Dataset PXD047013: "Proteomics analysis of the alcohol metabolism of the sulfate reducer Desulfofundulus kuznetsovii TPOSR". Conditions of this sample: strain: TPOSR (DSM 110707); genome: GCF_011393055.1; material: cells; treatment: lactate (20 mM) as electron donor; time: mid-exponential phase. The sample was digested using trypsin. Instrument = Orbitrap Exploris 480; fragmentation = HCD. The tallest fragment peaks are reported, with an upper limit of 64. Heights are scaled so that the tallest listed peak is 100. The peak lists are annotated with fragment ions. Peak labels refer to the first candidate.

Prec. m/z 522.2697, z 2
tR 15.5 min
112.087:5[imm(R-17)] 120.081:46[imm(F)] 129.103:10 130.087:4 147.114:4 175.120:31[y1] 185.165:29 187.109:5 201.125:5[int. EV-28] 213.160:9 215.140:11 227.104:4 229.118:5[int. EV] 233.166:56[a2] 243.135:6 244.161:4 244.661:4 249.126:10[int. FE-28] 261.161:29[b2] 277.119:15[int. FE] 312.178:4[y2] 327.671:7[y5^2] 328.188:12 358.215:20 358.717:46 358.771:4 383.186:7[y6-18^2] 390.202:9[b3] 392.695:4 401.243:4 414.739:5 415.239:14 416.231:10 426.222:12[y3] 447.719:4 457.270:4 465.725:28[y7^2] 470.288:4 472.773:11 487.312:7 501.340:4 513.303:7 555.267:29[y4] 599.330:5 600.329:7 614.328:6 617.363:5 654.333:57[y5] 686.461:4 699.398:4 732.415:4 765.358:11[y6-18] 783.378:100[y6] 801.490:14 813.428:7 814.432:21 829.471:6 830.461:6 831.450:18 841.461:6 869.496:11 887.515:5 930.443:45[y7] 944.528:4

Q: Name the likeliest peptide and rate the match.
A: IFEVENHR
Match confidence: 0.99

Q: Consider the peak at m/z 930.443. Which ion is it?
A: The peak at m/z 930.443 is the ion y7, which here means the last 7 residues (FEVENHR), charge 1+.

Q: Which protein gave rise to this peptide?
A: non-specific protein-tyrosine kinase (SAMN02745219_03210, A0A1M6LPX4, Desulfofundulus thermosubterraneus), residues 88 to 95.

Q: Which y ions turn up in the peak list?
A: y1, y2, y3, y4, y5, y6 and y7.